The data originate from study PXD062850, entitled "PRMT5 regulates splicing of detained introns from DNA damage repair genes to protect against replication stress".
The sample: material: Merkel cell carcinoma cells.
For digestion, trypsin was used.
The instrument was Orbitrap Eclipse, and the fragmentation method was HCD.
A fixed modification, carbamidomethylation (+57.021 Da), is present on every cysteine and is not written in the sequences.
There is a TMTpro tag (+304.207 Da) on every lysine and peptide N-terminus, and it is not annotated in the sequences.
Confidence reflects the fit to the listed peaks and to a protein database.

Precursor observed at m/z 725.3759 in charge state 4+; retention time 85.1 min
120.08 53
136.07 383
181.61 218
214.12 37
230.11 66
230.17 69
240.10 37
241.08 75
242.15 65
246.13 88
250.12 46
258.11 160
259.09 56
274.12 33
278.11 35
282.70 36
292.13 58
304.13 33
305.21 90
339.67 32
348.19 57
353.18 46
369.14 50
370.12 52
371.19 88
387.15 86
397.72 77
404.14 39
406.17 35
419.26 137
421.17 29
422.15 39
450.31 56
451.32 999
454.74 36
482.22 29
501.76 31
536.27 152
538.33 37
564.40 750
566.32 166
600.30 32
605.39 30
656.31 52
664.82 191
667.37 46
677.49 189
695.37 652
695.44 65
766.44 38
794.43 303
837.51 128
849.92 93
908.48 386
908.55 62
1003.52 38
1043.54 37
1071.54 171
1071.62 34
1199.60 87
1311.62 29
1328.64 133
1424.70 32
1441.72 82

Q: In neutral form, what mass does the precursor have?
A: That works out to 2897.474 Da: (m/z − 1.00728) × 4.

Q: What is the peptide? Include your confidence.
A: NFEVNYQELQEEYACLLK [confident]

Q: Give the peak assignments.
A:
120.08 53 imm. F
136.07 383 imm. Y
181.61 218 unassigned
214.12 37 int. VN
230.11 66 int. QE-CO
230.17 69 unassigned
240.10 37 int. QE-H2O
241.08 75 int. EE-H2O
242.15 65 int. LQ
246.13 88 int. CL-CO
250.12 46 int. NY-CO
258.11 160 int. QE
259.09 56 int. EE
274.12 33 int. CL
278.11 35 int. NY
282.70 36 y2++
292.13 58 int. YQ
304.13 33 unassigned
305.21 90 whole tag
339.67 32 unassigned
348.19 57 unassigned
353.18 46 int. QEL-H2O
369.14 50 int. QEE-H2O
370.12 52 unassigned
371.19 88 int. QEL
387.15 86 int. QEE
397.72 77 unassigned
404.14 39 int. EEY-H2O
406.17 35 int. NYQ
419.26 137 b1+
421.17 29 int. YQE
422.15 39 int. EEY
450.31 56 unassigned
451.32 999 y1+
454.74 36 unassigned
482.22 29 unassigned
501.76 31 unassigned
536.27 152 unassigned
538.33 37 a2+
564.40 750 y2+
566.32 166 b2+
600.30 32 unassigned
605.39 30 unassigned
656.31 52 unassigned
664.82 191 unassigned
667.37 46 a3+
677.49 189 y3+
695.37 652 b3+
695.44 65 unassigned
766.44 38 a4+
794.43 303 b4+
837.51 128 y4+
849.92 93 unassigned
908.48 386 b5+
908.55 62 y5+
1003.52 38 unassigned
1043.54 37 a6+
1071.54 171 b6+
1071.62 34 y6+
1199.60 87 b7+
1311.62 29 b8-NH3+
1328.64 133 b8+
1424.70 32 b9-NH3+
1441.72 82 b9+

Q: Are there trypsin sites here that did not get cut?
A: Count: 0.